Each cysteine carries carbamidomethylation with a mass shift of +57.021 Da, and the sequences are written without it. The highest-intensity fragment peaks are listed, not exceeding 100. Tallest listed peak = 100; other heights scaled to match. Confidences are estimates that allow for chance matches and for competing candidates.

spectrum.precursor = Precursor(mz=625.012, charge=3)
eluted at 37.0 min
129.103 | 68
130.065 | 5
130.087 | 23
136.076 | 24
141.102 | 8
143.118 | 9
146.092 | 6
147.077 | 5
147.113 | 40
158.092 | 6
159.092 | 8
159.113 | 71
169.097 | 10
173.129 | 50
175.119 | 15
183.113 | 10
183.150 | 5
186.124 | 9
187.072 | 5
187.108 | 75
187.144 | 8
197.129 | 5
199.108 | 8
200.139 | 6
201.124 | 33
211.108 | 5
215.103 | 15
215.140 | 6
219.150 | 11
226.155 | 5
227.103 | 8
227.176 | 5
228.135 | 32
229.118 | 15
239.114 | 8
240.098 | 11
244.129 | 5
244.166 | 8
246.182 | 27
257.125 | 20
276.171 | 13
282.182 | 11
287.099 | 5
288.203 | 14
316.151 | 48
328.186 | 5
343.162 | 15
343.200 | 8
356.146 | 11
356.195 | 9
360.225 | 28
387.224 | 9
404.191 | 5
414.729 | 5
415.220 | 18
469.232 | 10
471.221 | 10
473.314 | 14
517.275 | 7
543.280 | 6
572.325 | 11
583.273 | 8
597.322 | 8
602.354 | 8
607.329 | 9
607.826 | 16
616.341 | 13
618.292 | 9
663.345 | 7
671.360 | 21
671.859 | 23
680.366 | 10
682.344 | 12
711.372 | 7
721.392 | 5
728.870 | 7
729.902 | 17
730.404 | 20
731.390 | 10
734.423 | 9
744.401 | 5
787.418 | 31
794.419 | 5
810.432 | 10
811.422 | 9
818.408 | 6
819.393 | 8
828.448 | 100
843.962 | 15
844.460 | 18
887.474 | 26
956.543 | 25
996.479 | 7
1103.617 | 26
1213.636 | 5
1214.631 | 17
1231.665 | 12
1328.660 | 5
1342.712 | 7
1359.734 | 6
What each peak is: y1-H2O (129.103), y1-NH3 (130.087), y1 (147.113), a2 (159.113), b2-H2O (169.097), internal SL-CO (173.129), internal SL-H2O (183.113), b2 (187.108), internal PE-CO (199.108), internal VQ-CO (200.139), internal SL (201.124), internal DV (215.103), internal KP (226.155), internal PE (227.103), internal VQ (228.135), internal LD (229.118), y2 (246.182), internal QQ (257.125), internal FK (276.171), b3-H2O (282.182), internal SLD (316.151), internal LDV (328.186), internal DVQ (343.162), y3-NH3 (343.200), internal PEE (356.146), internal VQQ (356.195), y3 (360.225), a4 (387.224), internal QQF (404.191), y7++ (414.729), b4 (415.220), internal PEEI (469.232), internal DVQQ (471.221), y4 (473.314), internal PEEIN (583.273), y5 (602.354), y10-H2O++ (607.329), y10-NH3++ (607.826), y10++ (616.341), y11-H2O++ (671.360), y11-NH3++ (671.859), y11++ (680.366), internal PEEINV (682.344), y12-NH3++ (721.392), y12++ (729.902), y12++ isotope (730.404), y6 (731.390), y13++ (787.418), y7-H2O (810.432), y7-NH3 (811.422), y7 (828.448), y14++ (843.962), y14++ isotope (844.460), y15++ (887.474), y8 (956.543), y9 (1103.617), y10-NH3 (1214.631), y10 (1231.665), y11-NH3 (1342.712), y11 (1359.734)
First choice: VSLDVQQFKPEEINVK (firm, 99%)
Modifications: none; Molecular formula: C84H137N21O27; Explained intensity: 80%; Bond coverage: 15 of 15; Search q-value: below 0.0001; Source protein: Heat shock protein 20.7 (A4U847)

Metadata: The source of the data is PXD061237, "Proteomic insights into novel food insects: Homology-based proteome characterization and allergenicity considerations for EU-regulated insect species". Six edible insect species were profiled by nanoflow LC-MS/MS to build homology-based protein databases and detect allergens. The design compares species rather than treatments. Conditions of this sample: material: dried whole insect powder. Digestion: trypsin. Measured on Q Exactive HF.